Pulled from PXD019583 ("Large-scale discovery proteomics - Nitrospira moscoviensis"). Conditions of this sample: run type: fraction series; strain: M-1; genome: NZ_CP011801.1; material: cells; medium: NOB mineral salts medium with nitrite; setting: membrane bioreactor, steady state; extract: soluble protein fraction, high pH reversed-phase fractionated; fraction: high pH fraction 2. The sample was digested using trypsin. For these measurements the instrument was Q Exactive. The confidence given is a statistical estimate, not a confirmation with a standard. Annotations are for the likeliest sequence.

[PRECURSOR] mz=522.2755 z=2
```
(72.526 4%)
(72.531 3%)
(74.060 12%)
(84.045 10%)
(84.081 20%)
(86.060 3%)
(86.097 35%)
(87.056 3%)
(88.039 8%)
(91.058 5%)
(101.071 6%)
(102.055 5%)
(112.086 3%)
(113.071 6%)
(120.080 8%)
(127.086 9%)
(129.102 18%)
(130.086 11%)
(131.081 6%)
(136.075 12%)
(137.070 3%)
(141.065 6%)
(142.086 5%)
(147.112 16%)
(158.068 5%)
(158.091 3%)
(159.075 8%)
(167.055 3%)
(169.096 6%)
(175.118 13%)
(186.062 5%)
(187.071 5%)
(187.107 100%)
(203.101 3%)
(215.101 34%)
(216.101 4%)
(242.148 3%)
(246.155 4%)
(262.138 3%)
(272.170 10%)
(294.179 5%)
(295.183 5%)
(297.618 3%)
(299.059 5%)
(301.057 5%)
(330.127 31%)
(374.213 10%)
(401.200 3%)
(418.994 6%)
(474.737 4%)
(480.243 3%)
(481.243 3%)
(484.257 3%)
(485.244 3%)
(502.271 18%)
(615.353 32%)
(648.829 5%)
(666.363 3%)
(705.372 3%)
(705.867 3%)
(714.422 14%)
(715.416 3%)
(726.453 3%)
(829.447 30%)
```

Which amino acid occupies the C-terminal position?
R, that is, arginine.

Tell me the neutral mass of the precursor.
In daltons, 1042.536, from (m/z − 1.00728) × 2.

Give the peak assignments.
| m/z | ion |
|---|---|
| 187.107 | a2 |
| 86.097 | Imm-L/I |
| 215.101 | b2 |
| 615.353 | y5 |
| 330.127 | b3 |
| 829.447 | y7 |
| 502.271 | y4 |
| 714.422 | y6 |
| 175.118 | y1 |
| 84.045 | Imm-Q-NH3 |
| 374.213 | y3 |
| 88.039 | a1 |
| 101.071 | Imm-Q |
| 246.155 | y2 |
| 484.257 | y4-H2O |
| 112.086 | Imm-R-NH3 |
| 158.091 | y1-NH3 |
| 242.148 | int. LQ |
| 485.244 | y4-NH3 |

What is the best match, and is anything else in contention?
DVDVLQQAR 0.99

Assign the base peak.
The ion at m/z 187.107 is a2, corresponding to the first 2 residues (DV), charge 1+, minus CO.

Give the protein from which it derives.
ATP-dependent DNA helicase RecG (recG, A0A0K2G9Y6), residues 785 to 793.

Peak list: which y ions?
y1, y2, y3, y4, y5, y6 and y7.

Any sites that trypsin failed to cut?
No missed sites.